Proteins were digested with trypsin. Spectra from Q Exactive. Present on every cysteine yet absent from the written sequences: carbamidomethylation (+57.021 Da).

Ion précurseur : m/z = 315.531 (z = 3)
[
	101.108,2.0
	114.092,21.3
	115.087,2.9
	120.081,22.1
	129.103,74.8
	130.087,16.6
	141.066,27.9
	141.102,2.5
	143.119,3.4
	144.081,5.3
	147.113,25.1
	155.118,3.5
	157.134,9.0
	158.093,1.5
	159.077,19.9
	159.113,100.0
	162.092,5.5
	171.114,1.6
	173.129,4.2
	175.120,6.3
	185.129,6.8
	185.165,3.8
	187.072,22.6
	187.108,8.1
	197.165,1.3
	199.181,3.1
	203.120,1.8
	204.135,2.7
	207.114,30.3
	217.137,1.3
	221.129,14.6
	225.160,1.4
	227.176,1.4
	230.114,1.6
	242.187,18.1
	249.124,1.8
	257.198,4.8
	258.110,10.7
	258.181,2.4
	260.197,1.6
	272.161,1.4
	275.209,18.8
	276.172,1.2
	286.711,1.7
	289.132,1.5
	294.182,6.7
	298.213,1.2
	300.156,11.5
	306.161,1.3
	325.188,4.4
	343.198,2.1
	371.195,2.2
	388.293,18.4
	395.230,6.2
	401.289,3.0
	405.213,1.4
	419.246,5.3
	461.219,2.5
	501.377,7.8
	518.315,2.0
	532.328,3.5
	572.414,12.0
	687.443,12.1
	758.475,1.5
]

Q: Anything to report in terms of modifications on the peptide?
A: Negative.

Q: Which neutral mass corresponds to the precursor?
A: 943.571 Da, the result of (m/z minus 1.00728) times 3.

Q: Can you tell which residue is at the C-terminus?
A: K = lysine.

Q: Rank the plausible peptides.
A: SVADAILKK (0.99)

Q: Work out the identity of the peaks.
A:
- 147.113: y1
- 275.209: y2
- 388.293: y3
- 501.377: y4
- 572.414: y5
- 286.711: y5^2+
- 687.443: y6
- 758.475: y7
- 187.108: b2
- 129.103: y1-18
- 130.087: y1-17
- 257.198: y2-18
- 258.181: y2-17
- 159.113: a2
- 258.110: int. ADA
- 298.213: int. AIL
- 300.156: int. DAI
- 371.195: int. ADAI
- 101.108: immonium K

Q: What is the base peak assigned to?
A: m/z 159.113 is labelled a2, which refers to the first 2 residues (SV), charge 1+, minus CO.

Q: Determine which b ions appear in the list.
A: b2.